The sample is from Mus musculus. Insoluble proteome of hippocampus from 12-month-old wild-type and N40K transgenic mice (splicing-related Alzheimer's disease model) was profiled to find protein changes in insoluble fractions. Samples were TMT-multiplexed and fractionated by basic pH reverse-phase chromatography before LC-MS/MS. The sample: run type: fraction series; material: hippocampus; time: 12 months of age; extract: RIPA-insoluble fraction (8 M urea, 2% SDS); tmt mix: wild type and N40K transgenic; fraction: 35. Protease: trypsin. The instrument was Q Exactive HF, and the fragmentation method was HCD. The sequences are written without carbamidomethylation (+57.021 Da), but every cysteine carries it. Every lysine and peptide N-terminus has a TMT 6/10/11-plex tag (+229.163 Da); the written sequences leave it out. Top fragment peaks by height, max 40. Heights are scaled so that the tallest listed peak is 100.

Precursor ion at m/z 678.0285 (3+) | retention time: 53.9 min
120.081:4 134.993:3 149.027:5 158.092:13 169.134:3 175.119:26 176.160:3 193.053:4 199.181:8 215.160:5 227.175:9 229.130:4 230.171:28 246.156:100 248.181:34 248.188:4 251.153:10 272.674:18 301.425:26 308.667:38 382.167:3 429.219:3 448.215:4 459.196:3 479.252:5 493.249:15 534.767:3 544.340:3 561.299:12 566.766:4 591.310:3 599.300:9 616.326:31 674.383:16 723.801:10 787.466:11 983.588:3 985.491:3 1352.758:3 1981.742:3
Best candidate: RDDPSGQM[Oxidation]LLLLSDAR [0.99]
Chemical formula: C82[13C]4H147N24[15N]O29S; Error: +0.7 ppm; Backbone bonds with an ion: 11 of 15; From protein: Plectin (Plec, Q9QXS1); Residues: 4010-4025; Organism: Mus musculus
Fragment matches:
120.081 4 n/a
134.993 3 n/a
149.027 5 n/a
158.092 13 y(1)-NH3
169.134 3 n/a
175.119 26 y(1)
176.160 3 n/a
193.053 4 n/a
199.181 8 int LL-CO
215.160 5 n/a
227.175 9 int LL
229.130 4 y(2)-NH3
230.171 28 whole tag
246.156 100 y(2)
248.181 34 n/a
248.188 4 n/a
251.153 10 b(2)^2
272.674 18 n/a
301.425 26 n/a
308.667 38 b(3)^2
382.167 3 n/a
429.219 3 b(6)^2
448.215 4 y(4)
459.196 3 n/a
479.252 5 n/a
493.249 15 b(7)^2
534.767 3 n/a
544.340 3 n/a
561.299 12 y(5)
566.766 4 b(8)^2
591.310 3 n/a
599.300 9 b(3)-NH3
616.326 31 b(3)
674.383 16 y(6)
723.801 10 n/a
787.466 11 y(7)
983.588 3 y(9)-CH4SO
985.491 3 b(7)
1352.758 3 y(13)-CH4SO
1981.742 3 n/a